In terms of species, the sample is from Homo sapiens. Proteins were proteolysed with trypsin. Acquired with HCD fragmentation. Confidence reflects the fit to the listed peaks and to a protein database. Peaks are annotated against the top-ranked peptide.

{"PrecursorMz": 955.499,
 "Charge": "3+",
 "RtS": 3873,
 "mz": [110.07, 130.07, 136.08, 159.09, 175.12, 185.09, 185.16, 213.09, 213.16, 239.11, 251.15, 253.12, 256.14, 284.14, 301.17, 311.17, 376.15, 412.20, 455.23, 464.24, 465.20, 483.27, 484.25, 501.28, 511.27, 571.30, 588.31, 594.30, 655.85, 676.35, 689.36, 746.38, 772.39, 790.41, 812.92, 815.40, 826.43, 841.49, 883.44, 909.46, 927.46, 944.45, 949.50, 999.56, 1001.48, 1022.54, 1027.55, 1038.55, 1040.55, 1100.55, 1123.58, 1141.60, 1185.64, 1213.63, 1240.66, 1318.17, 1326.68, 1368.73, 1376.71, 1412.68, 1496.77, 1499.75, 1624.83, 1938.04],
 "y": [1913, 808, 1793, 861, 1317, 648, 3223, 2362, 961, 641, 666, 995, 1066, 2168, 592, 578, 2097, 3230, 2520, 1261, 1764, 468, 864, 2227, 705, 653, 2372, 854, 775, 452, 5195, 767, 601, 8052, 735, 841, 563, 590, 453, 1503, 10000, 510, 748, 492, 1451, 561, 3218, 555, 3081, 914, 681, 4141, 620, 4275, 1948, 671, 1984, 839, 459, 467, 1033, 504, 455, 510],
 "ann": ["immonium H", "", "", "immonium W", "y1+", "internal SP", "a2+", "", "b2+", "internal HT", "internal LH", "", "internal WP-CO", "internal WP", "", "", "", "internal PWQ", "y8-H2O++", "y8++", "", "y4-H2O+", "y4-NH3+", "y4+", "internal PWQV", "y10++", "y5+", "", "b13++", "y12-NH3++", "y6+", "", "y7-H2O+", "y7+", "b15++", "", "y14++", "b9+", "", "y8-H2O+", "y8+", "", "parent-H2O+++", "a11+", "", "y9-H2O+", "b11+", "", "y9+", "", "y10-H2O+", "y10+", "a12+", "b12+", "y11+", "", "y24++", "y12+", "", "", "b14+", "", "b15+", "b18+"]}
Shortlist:
- IVGGTASVRGEWPWQVTLHTTSPTQR - confident, 99%
Elemental formula: C127H198N38O38
Monoisotopic mass: 2863.4729 Da
Explained intensity: 81%
Backbone bonds with an ion: 15 of 25
Protein: Coagulation factor XI (F11, P03951)
Observed mass: 2863.475 Da
Order taken from the database: I1-V2, G3-R9, G10-E11, P23-Q25